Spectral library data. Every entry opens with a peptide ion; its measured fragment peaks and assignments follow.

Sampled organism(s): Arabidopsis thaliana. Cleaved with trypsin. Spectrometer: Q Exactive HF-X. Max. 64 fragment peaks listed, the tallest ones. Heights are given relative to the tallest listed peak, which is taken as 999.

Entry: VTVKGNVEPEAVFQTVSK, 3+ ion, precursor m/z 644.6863
102.055(623) (immonium E)
108.050(177)
120.081(196) (immonium F)
123.034(157)
129.102(959) (y1-H2O+)
155.082(249)
179.571(163)
198.858(184)
199.108(744)
200.140(207)
201.124(431) (b2+)
213.044(171)
227.105(955)
234.145(542) (y2+)
244.128(225)
298.140(767) (internal PEA)
335.716(285)
373.149(169)
377.182(276) (internal FQT)
397.206(192) (internal PEAV)
398.254(215)
416.265(310)
418.161(443)
418.268(302)
434.156(257)
434.265(222) (y4+)
449.189(306)
482.228(316)
492.923(176)
528.278(455)
553.295(349) (y10++)
580.214(252)
599.350(727) (b6+)
606.348(216)
698.417(553) (b7+)
709.387(999) (y6+)
715.187(169)
808.453(346) (y7+)
809.443(183) (b8-H2O+)
827.460(802) (b8+)
827.504(55)
879.493(943) (y8+)
1008.530(230) (y9+)
1018.763(239)
1105.594(917) (y10+)
1112.563(195)
1275.649(188)
1448.422(222)
1462.602(225)
How sure: 0.99

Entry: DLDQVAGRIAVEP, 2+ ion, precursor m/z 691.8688
108.419(136)
116.071(544) (y1+)
118.792(128)
119.112(138)
119.273(154)
120.081(248)
126.695(140)
129.103(220)
130.515(127)
160.924(127)
167.034(154)
168.083(133)
181.062(143)
191.265(129)
201.124(505) (a2+)
201.129(47)
216.034(999)
225.639(121)
227.103(865) (y2-H2O+)
229.119(220) (b2+)
244.093(197)
300.398(131)
352.212(170)
366.266(226)
368.040(234)
370.224(377)
500.870(145)
529.319(579)
591.023(161)
673.270(562)
673.330(177)
713.744(173)
741.424(164) (y7+)
812.461(384) (y8+)
825.057(140)
855.423(173) (b8+)
911.528(276) (y9+)
924.524(142)
1001.732(151)
1005.371(146)
1039.553(490) (b10+)
1110.632(327) (a11+)
1138.624(370) (b11+)
1267.659(524) (b12+)
How sure: 0.99